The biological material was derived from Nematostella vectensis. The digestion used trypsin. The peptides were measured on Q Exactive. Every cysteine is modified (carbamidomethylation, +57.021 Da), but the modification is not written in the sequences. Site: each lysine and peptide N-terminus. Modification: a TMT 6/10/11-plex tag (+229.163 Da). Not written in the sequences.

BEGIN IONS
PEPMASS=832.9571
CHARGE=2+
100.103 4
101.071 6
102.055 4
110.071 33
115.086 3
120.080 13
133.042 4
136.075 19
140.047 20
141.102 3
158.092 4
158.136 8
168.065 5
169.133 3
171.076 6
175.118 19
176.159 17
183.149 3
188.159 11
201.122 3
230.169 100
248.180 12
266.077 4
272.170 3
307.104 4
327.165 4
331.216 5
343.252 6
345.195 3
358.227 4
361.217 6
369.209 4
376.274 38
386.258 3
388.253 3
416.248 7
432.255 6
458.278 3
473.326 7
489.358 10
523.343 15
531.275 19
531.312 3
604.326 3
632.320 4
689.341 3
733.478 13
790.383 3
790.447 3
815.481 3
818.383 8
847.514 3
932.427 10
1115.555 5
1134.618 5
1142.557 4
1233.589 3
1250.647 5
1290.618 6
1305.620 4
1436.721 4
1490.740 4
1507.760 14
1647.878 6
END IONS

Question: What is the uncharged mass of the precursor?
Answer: Neutral mass = 2 × (m/z − 1.00728) = 1663.900 Da.

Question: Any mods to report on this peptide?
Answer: No reportable modification.

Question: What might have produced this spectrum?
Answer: WDTGENPIFK (prob. 0.99)

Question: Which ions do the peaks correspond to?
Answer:
376.27	y1
523.34	y2
733.48	y4
847.51	y5
1134.62	y8
416.25	b1
531.28	b2
632.32	b3
689.34	b4
818.38	b5
932.43	b6
1142.56	b8
388.25	a1
604.33	a3
790.38	a5
102.06	imm(E)
120.08	imm(F)
230.17	intact tag

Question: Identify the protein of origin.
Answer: Integrin beta (NEMVEDRAFT_v1g80868, A7RGD5), residues 748 to 757.

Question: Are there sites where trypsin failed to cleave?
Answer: No site was missed.